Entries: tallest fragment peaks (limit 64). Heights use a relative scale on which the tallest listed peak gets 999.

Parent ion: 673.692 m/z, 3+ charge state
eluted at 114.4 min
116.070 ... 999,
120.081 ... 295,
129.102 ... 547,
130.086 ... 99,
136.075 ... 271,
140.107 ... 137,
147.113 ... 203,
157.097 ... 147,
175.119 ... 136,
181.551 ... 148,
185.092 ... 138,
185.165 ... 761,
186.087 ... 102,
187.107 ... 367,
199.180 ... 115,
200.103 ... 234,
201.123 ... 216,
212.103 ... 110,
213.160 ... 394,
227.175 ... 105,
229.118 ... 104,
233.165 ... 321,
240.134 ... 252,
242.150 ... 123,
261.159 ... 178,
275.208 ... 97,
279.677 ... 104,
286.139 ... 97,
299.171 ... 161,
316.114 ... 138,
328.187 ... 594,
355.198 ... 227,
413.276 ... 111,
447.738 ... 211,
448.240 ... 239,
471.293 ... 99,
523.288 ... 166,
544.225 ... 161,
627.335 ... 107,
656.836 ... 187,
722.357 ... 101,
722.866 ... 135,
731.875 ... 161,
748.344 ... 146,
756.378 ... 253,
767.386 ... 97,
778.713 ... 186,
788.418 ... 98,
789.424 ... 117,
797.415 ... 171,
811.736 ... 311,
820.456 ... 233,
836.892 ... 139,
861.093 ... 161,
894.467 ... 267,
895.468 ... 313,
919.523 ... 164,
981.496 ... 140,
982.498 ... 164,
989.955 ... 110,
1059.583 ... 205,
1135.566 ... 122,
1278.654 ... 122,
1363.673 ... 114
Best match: IVDLGEEPEKPAPSLVGTAP, 90%
Chemical formula: C90H147N21O31
Calculated mass: 2018.0572 Da
Matched intensity: 35%
Bonds covered: 9 of 19
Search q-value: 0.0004
Stretches of unproven order: I1-V2, L4-E6, P8-A12, P13-S14, V16-T18
Matched peaks:
  116.070 y1
  185.165 a2
  187.107 y2
  213.160 b2
  286.139 int DLG
  316.114 int GEE
  328.187 b3
  355.198 int PEK
  523.288 int PEKPA
  627.335 b6
  722.866 b14-H2O++
  731.875 b14++
  756.378 b7
  788.418 b15++
  1278.654 b12
Likely co-fragmented peptide: AQIAGYLYGVSPPDNPQVK (3+, m/z 673.02): y1 147.113, b2 200.103, y4 471.293, y7 797.415, y8 894.467, y9 981.496

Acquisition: Organisms in this study: Escherichia coli and Homo sapiens. Experimental condition: strain: A549; material: cells; treatment: no fixation; dose: 1 mM labeling reagent; time: 30 min labeling; medium: Ham's F-12K with 10% FBS. Enzymatic digestion was performed using trypsin. Acquisition details: instrument Orbitrap Eclipse, fragmentation HCD.